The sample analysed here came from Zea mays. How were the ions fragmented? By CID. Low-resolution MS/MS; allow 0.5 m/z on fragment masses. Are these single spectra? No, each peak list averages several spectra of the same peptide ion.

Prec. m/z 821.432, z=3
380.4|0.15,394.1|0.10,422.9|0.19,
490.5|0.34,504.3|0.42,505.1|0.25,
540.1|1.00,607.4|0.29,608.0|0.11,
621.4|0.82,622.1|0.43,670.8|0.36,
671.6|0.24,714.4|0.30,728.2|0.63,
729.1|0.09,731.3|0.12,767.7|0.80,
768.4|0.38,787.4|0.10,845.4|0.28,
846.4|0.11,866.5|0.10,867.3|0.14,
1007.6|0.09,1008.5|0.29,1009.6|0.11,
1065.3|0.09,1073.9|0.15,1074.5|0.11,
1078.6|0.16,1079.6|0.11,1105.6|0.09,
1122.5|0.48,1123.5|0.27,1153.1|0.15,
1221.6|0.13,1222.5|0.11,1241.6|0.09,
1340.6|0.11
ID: [TMT6plex]-K[TMT6plex]SLGYAYVNYNNQGDAAR 0.99
PTMs: a TMT 6/10/11-plex tag on the N-terminus and a TMT 6/10/11-plex tag on K1; Chemical formula: C103[13C]8H170N28[15N]2O33; Calculated mass: 2461.2756 Da; Bond coverage: 9 of 17; Residues whose order the peaks leave open: K1-G4, N12-D15, A16-R18
Ions assigned: 422.9 b4++, 504.3 b5++, 540.1 b6++, 621.4 b7++, 670.8 b8++, 728.2 b9++ or y13++, 731.3 y7, 845.4 y8, 846.4 y8 M+1, 866.5 b11++, 1008.5 y9, 1009.6 y9 M+1, 1073.9 b15++, 1078.6 b6, 1079.6 b6 M+1, 1122.5 y10, 1123.5 y10 M+1, 1221.6 y11, 1222.5 y11 M+1, 1241.6 b7